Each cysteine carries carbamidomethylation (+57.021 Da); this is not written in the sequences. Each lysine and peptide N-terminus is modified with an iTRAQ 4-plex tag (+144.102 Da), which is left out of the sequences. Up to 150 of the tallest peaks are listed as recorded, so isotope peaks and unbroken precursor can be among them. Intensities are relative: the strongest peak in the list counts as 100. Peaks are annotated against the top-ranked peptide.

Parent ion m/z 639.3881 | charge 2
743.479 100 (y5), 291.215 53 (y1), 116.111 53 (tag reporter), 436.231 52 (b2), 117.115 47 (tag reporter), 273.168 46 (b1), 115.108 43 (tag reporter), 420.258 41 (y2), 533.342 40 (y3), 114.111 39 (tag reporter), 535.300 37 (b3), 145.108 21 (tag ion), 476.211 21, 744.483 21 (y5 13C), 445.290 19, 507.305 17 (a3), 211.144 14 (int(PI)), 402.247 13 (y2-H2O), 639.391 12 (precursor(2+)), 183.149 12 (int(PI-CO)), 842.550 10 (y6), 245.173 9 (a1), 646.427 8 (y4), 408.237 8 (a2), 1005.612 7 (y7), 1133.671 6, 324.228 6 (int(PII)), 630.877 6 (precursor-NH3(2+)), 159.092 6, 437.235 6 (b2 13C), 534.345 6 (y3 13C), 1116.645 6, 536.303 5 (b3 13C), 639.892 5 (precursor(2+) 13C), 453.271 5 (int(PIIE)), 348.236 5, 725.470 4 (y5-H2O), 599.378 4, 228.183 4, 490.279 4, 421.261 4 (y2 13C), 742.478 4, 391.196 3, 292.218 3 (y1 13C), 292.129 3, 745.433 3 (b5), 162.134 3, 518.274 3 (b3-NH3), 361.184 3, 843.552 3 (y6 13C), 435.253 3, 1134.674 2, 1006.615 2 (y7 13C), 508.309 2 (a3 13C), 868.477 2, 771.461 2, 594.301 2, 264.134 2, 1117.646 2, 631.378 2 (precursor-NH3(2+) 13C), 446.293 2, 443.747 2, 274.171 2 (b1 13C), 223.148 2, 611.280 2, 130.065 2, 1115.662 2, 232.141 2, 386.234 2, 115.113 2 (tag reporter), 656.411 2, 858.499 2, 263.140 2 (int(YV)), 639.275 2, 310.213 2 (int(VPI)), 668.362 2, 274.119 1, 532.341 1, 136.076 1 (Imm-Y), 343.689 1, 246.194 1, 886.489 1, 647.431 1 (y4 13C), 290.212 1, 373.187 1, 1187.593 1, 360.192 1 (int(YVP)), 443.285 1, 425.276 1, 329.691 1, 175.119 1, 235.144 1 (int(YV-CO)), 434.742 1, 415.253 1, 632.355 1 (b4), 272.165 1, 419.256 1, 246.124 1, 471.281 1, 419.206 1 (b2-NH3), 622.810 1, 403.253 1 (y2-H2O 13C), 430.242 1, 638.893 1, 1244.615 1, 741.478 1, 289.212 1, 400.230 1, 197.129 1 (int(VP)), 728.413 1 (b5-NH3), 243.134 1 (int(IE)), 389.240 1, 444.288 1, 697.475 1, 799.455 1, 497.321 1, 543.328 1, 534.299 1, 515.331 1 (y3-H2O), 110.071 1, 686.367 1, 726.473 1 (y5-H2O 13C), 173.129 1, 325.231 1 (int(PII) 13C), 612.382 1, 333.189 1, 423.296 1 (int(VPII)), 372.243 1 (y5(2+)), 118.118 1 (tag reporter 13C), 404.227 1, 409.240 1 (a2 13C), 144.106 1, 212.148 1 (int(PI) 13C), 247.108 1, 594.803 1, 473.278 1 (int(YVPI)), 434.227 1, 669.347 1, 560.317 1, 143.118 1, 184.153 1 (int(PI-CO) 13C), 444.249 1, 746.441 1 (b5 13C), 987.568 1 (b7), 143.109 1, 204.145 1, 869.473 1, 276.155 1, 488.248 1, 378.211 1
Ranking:
1. QYVPIIEK (confidence 0.99)
Theoretical neutral mass: 1276.7635 Da; Mass error: -1.4 ppm; Matched intensity: 82%; Bond coverage: 7 of 7; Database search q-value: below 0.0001; Protein match: Lanosterol 14-alpha demethylase (Cyp51a1, Q8K0C4); Location: 170-177; Observed mass: 1276.762 Da; Stretches of unproven order: none

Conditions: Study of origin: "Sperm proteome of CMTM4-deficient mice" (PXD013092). Organism of origin: Mus musculus. Conditions of this sample: material: sperm; itraq mix: Cmtm4 knockout and wild type. Peptides were generated by digestion with trypsin. The instrument used was Q Exactive.